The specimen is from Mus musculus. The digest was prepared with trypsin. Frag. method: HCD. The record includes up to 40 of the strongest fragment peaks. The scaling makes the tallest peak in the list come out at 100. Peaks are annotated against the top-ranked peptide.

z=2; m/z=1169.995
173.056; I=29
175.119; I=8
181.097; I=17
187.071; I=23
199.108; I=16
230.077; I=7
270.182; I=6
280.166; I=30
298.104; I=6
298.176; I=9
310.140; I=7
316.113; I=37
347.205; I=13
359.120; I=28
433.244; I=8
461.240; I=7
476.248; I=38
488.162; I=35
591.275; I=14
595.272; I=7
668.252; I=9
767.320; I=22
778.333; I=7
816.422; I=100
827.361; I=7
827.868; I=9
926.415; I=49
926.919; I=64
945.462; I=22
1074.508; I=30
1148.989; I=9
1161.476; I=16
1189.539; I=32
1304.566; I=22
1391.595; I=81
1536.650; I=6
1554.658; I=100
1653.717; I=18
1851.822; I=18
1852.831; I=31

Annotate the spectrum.
  175.119 y1 +R
  347.205 y3 +TA
  476.248 y4 +E
  591.275 y5 +D
  816.422 y7 +PK
  945.462 y8 +E
  1074.508 y9 +E
  1189.539 y10 +D
  595.272 y10 2+
  1304.566 y11 +D
  1391.595 y12 +S
  1554.658 y13 +Y
  1653.717 y14 +V
  827.361 y14 2+
  1851.822 y16 +PT
  926.415 y16 2+
  173.056 b1 +(carb)-E
  230.077 b2 +G
  359.120 b3 +E
  488.162 b4 +E
  1536.650 y13-H2O
  668.252 b6-H2O
  767.320 b7-H2O
  1161.476 prec-NH3 2+
  181.097 int. PT-H2O
  187.071 int. GE
  199.108 int. PT
  280.166 int. PTV-H2O
  298.104 int. GEE-H2O
  298.176 int. PTV
  316.113 int. GEE
  461.240 int. PTVY
  827.868 y14 2+ isotope
  926.919 y16 2+ isotope
  1852.831 y16 isotope

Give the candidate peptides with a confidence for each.
(carb)-EGEEPTVYSDDEEPKDETAR
Probability correct: 0.90

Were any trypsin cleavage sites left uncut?
Count: 1. Location: after K15.

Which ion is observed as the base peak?
At m/z 1554.658: y13, corresponding to the last 13 residues (YSDDEEPKDETAR), charge 1+.

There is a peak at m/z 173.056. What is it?
m/z 173.056 is due to b1, that is, the first residue (E), charge 1+.

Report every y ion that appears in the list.
y1, y3, y4, y5, y7, y8, y9, y10, y11, y12, y13, y14 and y16.